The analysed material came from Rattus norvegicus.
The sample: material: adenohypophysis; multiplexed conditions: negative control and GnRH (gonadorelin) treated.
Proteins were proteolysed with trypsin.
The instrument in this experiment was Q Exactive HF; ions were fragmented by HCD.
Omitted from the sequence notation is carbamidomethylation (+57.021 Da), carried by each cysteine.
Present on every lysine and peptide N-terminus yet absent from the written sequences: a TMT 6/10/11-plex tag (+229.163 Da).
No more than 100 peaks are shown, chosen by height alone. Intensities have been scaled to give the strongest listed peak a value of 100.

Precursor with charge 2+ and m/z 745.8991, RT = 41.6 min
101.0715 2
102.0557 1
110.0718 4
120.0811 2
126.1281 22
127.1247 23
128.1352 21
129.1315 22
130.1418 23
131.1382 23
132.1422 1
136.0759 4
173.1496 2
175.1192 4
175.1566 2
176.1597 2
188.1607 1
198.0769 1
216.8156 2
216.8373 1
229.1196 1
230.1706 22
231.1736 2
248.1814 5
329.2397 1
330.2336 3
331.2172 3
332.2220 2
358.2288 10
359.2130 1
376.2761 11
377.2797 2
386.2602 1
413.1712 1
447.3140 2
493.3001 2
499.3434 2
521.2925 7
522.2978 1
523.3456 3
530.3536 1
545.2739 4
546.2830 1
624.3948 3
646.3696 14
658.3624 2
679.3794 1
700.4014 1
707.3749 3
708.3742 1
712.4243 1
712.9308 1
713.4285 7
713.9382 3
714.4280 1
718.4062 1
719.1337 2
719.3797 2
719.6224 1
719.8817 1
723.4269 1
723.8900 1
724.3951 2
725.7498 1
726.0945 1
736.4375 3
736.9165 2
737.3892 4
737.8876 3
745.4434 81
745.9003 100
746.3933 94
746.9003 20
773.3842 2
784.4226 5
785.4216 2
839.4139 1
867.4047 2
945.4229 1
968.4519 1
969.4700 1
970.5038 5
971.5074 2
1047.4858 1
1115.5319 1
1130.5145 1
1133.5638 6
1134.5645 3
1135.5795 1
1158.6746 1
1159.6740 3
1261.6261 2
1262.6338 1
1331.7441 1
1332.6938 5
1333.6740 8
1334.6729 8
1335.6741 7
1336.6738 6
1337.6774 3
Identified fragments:
imm(Q)	101.0715
imm(F)	120.0811
reporter ion	126.1281
reporter ion	127.1247
reporter ion	128.1352
reporter ion	129.1315
reporter ion	130.1418
reporter ion	131.1382
reporter ion M+1	132.1422
imm(Y)	136.0759
intact tag	230.1706
intact tag M+1	231.1736
a1	330.2336
b1	358.2288
y1	376.2761
y1 M+1	377.2797
a2	493.3001
b2	521.2925
b2 M+1	522.2978
y2	523.3456
y3	624.3948
a3	679.3794
b3	707.3749
b3 M+1	708.3742
precursor-NH3^2	737.3892
precursor-NH3^2 M+1	737.8876
precursor^2	745.9003
y4	784.4226
y4 M+1	785.4216
a4	839.4139
b4	867.4047
b5	968.4519
y5	970.5038
y5 M+1	971.5074
b6	1115.5319
y6	1133.5638
y6 M+1	1134.5645
Match: QYWCTFK 99%
Modified residues: only the fixed ones
Calculated monoisotopic mass: 1489.7794 Da
Error: +2.9 ppm
Cleavages seen: 6 of 6
Organism: Rattus norvegicus
Order taken from the database: none